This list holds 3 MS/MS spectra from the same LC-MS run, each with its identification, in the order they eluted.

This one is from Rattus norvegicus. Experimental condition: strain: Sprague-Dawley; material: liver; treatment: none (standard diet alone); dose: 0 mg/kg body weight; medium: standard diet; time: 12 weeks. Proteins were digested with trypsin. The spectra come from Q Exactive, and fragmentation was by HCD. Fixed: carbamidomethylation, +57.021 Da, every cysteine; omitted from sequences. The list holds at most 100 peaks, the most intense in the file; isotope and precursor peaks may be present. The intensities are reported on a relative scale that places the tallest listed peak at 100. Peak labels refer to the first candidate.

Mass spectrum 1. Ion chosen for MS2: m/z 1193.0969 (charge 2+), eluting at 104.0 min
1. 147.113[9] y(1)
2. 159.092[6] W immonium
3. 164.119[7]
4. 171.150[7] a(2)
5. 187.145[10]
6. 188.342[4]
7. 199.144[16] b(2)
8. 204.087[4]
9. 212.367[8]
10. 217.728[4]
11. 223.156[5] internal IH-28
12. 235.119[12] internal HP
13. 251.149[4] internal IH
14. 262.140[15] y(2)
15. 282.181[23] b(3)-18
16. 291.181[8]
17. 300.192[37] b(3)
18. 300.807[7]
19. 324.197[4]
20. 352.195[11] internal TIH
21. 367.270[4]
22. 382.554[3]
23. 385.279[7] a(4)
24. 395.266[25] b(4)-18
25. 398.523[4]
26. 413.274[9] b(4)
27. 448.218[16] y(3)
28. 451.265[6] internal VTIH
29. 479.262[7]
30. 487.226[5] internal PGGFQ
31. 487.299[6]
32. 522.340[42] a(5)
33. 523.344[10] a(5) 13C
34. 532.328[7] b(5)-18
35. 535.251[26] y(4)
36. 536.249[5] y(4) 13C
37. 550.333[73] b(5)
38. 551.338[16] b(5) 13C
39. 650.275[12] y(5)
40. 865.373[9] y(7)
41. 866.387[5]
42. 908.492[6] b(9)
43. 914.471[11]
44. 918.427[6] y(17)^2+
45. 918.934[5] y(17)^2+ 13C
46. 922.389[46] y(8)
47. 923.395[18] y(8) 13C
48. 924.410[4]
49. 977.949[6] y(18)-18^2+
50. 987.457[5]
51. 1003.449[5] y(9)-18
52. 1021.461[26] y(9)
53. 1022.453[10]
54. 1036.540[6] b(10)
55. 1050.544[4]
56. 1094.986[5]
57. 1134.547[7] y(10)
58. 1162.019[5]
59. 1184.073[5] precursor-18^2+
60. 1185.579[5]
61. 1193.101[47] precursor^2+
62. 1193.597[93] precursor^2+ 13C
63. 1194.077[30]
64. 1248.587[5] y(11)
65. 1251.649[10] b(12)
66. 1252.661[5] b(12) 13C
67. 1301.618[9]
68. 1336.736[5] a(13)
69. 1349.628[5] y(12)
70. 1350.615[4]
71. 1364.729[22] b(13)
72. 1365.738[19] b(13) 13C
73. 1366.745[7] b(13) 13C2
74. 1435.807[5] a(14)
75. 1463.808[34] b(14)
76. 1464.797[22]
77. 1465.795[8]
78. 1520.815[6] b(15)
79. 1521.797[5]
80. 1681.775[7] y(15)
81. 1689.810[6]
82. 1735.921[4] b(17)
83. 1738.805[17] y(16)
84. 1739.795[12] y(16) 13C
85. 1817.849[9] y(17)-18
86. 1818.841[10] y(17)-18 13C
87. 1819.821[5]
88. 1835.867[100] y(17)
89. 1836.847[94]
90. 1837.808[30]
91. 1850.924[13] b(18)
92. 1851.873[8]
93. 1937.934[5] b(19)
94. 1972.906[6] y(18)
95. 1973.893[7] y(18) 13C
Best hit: VVTIHPGGFQTNIVGSQDSWDK (99%)
Modifications: none
Precursor error: +1.3 ppm
Precursor neutral mass: 2384.179 Da
Stretches of unproven order: G8-F9, S16-Q17

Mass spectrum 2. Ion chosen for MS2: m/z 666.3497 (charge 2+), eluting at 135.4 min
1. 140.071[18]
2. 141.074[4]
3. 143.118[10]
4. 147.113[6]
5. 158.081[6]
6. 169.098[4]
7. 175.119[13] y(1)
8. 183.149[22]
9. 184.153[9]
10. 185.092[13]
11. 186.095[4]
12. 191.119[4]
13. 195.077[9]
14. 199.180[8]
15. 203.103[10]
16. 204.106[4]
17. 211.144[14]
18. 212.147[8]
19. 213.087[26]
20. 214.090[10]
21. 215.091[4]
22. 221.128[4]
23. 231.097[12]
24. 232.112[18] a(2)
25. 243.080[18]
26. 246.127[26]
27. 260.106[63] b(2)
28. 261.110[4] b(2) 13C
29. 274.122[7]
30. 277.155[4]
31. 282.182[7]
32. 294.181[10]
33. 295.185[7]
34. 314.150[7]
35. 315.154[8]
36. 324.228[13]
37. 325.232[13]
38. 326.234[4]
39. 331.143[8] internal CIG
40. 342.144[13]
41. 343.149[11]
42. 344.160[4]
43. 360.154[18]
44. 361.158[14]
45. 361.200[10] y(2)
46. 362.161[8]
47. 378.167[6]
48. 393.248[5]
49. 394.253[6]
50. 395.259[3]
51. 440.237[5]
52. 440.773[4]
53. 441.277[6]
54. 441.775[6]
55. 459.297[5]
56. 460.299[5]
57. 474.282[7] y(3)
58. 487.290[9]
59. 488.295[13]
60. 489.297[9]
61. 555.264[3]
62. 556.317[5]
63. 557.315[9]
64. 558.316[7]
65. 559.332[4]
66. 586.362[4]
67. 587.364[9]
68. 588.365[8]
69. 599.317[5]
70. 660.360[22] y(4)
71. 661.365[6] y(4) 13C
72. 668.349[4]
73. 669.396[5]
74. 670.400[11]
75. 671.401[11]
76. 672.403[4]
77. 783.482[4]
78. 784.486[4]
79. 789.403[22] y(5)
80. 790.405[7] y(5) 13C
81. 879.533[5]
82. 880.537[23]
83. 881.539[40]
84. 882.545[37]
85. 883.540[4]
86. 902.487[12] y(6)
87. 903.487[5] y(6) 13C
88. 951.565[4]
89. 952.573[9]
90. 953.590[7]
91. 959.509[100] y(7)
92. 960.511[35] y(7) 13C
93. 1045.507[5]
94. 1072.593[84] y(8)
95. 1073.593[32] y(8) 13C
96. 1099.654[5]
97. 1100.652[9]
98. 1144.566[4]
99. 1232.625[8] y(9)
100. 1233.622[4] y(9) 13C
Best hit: VCIGLEWLWR (99%)
Modifications: only the fixed ones
Precursor error: -0.6 ppm
Precursor neutral mass: 1330.685 Da
Stretches of unproven order: none

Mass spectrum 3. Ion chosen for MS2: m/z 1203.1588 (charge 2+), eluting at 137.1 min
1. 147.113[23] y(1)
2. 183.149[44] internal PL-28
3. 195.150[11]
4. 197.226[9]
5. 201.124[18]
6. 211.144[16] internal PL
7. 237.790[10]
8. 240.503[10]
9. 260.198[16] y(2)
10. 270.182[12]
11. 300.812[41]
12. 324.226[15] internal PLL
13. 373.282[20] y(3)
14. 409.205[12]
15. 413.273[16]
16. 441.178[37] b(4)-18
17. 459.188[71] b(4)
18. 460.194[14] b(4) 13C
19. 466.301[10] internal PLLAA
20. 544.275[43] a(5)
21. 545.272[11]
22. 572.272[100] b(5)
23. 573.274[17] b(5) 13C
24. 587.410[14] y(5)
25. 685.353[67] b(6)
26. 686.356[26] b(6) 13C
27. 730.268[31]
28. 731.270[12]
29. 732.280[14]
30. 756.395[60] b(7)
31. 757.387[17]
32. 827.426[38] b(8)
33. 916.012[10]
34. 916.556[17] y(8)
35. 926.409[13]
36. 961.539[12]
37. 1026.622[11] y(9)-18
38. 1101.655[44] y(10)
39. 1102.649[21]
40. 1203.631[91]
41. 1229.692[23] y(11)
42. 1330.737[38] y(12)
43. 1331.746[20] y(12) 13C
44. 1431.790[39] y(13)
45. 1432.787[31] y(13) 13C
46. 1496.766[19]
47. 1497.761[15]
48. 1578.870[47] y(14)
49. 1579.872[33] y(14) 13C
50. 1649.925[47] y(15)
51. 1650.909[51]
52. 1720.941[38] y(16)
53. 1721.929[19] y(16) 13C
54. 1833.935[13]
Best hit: (pyro)-QYSPLLAAFTTQGQSELTLLLK (90%)
Modifications: cyclisation to pyroglutamate on the N-terminus
Precursor error: +5.8 ppm
Precursor neutral mass: 2404.303 Da
Stretches of unproven order: Q1-P4, G13-Q14, S15-L17, T18-L19